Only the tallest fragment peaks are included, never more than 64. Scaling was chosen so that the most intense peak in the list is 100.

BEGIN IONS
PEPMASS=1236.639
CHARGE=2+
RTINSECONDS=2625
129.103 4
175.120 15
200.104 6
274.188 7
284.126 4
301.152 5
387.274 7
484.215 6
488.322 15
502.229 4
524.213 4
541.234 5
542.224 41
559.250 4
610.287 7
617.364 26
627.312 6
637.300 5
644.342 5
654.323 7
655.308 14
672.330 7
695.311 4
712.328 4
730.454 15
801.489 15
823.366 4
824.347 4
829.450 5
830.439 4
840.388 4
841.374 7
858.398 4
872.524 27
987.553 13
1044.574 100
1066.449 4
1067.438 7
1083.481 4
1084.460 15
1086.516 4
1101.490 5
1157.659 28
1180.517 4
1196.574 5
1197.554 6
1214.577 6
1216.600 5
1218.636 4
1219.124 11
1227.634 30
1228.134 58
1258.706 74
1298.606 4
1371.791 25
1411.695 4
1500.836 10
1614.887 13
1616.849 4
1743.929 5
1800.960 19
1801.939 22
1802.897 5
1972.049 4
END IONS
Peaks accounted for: {"175.120": "y1", "274.188": "y2", "387.274": "y3", "488.322": "y4", "617.364": "y5", "730.454": "y6", "801.489": "y7", "872.524": "y8", "987.553": "y9", "1044.574": "y10", "1157.659": "y11", "1258.706": "y12", "1371.791": "y13", "1500.836": "y14", "1614.887": "y15", "1743.929": "y16", "1800.960": "y17", "200.104": "b2", "301.152": "b3", "502.229": "b5", "559.250": "b6", "672.330": "b7", "858.398": "b9", "1101.490": "b11", "1214.577": "b12", "284.126": "b3-NH3", "484.215": "b5-H2O", "542.224": "b6-NH3", "654.323": "b7-H2O", "655.308": "b7-NH3", "712.328": "b8-NH3", "840.388": "b9-H2O", "841.374": "b9-NH3", "1083.481": "b11-H2O", "1084.460": "b11-NH3", "1197.554": "b12-NH3", "644.342": "a7", "1227.634": "parent-H2O(2+)", "1228.134": "parent-NH3(2+)"}
Ranking: {"QATSNGLGENEITIGDAAIETLVR": "99%"}
Formula: C103H174N30O40 | Calculated monoisotopic mass: 2471.2504 Da | Intensity explained: 83% | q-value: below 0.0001 | Order not shown by the fragments: Q1-A2, S4-N5

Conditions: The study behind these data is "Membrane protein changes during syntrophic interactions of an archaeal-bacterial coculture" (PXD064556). The study's record names Nitratidesulfovibrio vulgaris str. Hildenborough and Methanococcus maripaludis S2. Sample details: material: whole cells; medium: CCMA medium, anaerobic, 37 °C; time: stationary phase. Protease: trypsin. Setup: Orbitrap Exploris 480, HCD.